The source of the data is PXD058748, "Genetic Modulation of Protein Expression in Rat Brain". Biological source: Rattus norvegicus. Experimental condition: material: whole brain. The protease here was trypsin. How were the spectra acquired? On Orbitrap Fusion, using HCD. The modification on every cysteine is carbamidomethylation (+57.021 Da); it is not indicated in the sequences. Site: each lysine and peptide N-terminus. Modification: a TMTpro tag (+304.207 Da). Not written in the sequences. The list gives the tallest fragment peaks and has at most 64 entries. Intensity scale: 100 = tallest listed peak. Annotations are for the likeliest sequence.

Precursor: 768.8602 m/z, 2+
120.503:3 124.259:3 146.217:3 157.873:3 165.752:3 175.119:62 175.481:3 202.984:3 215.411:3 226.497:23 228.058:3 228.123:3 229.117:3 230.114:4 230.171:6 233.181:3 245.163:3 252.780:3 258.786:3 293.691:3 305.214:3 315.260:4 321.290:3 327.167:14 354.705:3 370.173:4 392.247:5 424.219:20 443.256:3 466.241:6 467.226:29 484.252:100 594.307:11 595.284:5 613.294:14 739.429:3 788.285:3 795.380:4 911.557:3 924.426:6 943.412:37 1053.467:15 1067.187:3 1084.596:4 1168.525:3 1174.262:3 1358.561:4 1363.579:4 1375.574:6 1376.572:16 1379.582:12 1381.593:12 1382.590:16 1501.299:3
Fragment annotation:
- y1, 175.12
- y4, 484.25
- y5, 613.29
- y9, 943.41
- b1, 392.25
- b3, 594.31
- b6, 795.38
- b7, 924.43
- b8, 1053.47
- y3-NH3, 370.17
- y4-H2O, 466.24
- y4-NH3, 467.23
- y5-H2O, 595.28
- tag ion, 305.21
Peptide call: SSDGGSEEPPDR
Match probability: 0.99
Mods: only the fixed ones
Theoretical neutral mass: 1535.7024 Da
Mass error: +2.2 ppm
Matched intensity: 58%
Bonds covered: 6 of 11
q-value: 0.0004